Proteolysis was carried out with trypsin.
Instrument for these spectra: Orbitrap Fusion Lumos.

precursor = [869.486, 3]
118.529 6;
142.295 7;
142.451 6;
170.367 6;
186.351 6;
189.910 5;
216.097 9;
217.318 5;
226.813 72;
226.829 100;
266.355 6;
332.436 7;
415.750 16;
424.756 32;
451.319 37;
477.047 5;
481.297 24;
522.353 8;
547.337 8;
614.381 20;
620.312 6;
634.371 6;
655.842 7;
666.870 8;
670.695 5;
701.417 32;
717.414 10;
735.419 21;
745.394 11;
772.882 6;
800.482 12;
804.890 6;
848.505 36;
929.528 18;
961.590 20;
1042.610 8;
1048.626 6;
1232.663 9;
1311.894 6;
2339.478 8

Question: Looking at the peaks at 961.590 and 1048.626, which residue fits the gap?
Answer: Difference 87.036, in line with serine (S) (residue mass 87.032).

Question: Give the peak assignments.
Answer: [(451.319, "y1"), (614.381, "y2"), (701.417, "y3"), (800.482, "y4"), (929.528, "y5"), (1042.610, "y6"), (547.337, "b2"), (634.371, "b3"), (735.419, "b4"), (848.505, "b5"), (961.590, "b6"), (1048.626, "b7"), (717.414, "b4-H2O"), (1232.663, "b9-H2O")]

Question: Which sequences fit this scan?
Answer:
1) [TMTpro]-EISTLISDSVSQIEVSYK[TMTpro] [99%]